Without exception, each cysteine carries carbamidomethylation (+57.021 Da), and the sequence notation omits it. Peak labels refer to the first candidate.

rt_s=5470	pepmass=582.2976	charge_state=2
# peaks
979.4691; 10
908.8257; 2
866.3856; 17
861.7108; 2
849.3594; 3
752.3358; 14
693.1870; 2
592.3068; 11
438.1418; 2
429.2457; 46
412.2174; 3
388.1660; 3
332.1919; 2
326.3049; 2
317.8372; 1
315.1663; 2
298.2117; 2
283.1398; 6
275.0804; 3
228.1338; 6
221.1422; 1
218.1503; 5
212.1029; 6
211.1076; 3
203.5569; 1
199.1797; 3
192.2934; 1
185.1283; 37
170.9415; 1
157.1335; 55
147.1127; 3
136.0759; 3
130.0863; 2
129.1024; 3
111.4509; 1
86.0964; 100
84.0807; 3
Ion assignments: y1 147.1127, y2 218.1503, y3 332.1919, y4 429.2457, y5 592.3068, y6 752.3358, y7 866.3856, y8 979.4691, b2 185.1283, b3 298.2117, y1-18 129.1024, y1-17 130.0863, y3-17 315.1663, y4-17 412.2174, y7-17 849.3594, a2 157.1335, int PN 212.1029, int LN 228.1338, int NC 275.0804, int PNA 283.1398, int LNC 388.1660, int NCY 438.1418, Imm-K-17 84.0807, Imm-L/I 86.0964, Imm-Y 136.0759
Shortlist: {"ALLNCYPNAK": "99%"}
Precursor mass error: +0.1 ppm; From protein: Type III pantothenate kinase (coaX, O25533); Residues: 60-69; Protein's organism: Helicobacter pylori; Observed mass: 1162.581 Da; Stretches of unproven order: A1-L2

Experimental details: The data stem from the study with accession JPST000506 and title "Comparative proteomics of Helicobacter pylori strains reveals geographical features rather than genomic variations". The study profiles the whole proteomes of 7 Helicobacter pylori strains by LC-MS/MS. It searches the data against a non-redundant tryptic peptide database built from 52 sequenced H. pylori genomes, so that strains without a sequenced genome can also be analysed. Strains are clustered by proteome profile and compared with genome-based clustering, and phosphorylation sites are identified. Experimental condition: organism: Helicobacter pylori. The proteins underwent trypsin digestion.